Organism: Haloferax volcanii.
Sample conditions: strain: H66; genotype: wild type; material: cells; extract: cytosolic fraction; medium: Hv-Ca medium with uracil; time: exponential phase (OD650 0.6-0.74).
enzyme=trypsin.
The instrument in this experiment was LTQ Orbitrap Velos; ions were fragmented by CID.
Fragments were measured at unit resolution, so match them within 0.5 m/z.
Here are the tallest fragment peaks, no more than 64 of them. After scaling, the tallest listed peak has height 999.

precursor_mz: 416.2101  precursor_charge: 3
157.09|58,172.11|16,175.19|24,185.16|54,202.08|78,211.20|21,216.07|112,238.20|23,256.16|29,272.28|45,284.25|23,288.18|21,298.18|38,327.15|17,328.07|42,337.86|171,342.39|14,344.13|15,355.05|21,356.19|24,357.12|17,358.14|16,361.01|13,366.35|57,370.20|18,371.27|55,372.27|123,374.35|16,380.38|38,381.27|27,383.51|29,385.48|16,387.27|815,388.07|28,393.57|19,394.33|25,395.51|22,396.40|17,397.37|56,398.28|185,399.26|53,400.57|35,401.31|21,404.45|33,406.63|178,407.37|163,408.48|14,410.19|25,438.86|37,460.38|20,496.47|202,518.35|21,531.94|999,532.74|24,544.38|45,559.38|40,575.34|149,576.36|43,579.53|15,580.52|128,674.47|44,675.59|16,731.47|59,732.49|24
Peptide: SPADRPYGVER (0.99)
Calculated mass: 1245.6102 Da
Intensity explained: 49%
Cleavages seen: 6 of 10
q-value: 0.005
From protein: dCTP deaminase (dcd, A0A6C0US29)
Location: 160-170
Species: Haloferax volcanii
Order taken from the database: R5-Y7, G8-E10
Explained peaks:
y1	175.19
b2	185.16
b3	256.16
b4	371.27
y10+++	387.27
y7++	438.86
y4	460.38
y8++	496.47
y9++	531.94
y10++	580.52